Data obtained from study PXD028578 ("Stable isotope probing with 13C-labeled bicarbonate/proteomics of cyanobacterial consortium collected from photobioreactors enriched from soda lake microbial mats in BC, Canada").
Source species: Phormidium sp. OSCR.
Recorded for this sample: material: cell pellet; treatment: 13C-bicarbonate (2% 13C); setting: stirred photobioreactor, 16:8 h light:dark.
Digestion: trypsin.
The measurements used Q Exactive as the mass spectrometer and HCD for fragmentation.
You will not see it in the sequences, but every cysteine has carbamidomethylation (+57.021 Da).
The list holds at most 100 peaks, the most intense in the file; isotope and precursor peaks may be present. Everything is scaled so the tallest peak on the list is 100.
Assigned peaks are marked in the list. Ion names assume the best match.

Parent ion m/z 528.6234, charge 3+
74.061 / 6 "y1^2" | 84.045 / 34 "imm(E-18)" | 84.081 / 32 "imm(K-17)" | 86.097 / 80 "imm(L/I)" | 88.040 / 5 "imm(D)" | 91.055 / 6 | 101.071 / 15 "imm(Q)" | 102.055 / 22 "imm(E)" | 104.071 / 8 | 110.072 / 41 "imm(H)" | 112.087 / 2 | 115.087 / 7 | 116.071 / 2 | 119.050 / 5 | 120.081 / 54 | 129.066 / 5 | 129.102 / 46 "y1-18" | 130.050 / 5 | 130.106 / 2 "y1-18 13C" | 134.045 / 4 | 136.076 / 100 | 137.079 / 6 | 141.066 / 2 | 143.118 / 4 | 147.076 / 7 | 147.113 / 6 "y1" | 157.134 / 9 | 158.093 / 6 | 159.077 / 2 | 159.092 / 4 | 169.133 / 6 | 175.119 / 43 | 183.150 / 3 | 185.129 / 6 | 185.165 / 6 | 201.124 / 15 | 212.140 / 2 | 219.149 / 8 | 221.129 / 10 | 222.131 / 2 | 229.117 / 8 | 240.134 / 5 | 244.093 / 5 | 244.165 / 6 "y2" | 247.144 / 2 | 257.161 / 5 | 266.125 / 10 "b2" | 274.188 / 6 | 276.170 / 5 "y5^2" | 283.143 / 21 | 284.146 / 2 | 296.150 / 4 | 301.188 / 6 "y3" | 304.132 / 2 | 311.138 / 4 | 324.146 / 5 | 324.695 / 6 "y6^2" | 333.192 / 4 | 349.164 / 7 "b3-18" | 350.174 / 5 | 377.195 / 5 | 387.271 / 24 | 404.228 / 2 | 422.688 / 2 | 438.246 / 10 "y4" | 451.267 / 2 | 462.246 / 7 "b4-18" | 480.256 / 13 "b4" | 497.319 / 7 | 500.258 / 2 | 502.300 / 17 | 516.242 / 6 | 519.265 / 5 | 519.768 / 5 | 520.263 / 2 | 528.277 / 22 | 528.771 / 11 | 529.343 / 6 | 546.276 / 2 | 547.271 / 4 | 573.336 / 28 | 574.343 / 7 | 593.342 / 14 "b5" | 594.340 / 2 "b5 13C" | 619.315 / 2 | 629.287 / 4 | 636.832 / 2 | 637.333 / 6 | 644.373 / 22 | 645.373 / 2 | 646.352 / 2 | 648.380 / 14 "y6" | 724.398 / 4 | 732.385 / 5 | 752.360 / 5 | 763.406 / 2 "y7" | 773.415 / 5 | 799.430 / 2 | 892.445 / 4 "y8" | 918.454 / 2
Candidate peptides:
  HQTIIVEDPIHGPK (high)
PTMs: none; Error: +1.0 ppm; Share of listed intensity explained: 38%; Residues whose order the peaks leave open: H1-Q2, T3-I4